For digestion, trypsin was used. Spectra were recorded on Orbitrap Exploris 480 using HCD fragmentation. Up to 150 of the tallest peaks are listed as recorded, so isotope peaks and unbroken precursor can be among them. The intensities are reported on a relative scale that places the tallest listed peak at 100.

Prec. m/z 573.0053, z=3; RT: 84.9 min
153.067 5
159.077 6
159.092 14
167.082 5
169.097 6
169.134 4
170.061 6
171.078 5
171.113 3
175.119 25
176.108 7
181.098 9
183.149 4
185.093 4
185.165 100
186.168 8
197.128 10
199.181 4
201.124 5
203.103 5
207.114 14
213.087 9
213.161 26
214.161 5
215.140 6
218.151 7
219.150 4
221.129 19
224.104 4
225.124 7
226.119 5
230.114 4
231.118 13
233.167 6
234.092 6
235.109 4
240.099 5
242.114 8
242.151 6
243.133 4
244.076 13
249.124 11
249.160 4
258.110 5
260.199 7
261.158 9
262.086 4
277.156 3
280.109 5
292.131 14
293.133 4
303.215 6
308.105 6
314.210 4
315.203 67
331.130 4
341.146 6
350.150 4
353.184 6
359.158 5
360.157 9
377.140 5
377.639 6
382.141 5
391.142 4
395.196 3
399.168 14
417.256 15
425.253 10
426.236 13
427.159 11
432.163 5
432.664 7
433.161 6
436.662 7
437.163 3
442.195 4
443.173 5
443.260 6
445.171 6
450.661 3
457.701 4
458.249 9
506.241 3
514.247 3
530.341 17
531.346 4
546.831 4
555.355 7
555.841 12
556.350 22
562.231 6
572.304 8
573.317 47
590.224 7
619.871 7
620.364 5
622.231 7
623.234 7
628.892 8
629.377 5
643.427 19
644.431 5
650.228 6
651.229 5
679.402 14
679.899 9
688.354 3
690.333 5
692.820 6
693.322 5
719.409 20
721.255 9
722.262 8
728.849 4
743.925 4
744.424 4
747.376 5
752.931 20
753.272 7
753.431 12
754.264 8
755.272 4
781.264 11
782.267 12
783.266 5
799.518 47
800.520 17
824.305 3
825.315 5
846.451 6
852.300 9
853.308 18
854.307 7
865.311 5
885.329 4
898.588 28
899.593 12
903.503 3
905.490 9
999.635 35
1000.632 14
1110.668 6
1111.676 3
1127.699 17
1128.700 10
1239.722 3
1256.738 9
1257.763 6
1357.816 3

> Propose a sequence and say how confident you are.
- VIFTEQTVK[Formyl]LINKR | probable, 90%

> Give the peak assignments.
175.119 y1, 303.215 y2, 417.256 y3, 530.341 y4, 643.427 y5, 799.518 y6, 898.588 y7, 999.635 y8, 1127.699 y9, 1256.738 y10, 679.402 y11^2, 752.931 y12^2, 213.161 b2, 1110.668 y9-NH3, 555.841 y9-NH3^2, 1239.722 y10-NH3, 619.871 y10-H2O^2, 620.364 y10-NH3^2, 743.925 y12-H2O^2, 185.165 a2, 341.146 int. TEQ-H2O, 359.158 int. TEQ, 186.168 a2 isotope, 214.161 b2 isotope, 531.346 y4 isotope, 644.431 y5 isotope, 679.899 y11^2 isotope, 744.424 y12-H2O^2 isotope, 753.431 y12^2 isotope, 800.520 y6 isotope, 899.593 y7 isotope, 1000.632 y8 isotope, 1111.676 y9-NH3 isotope, 1128.700 y9 isotope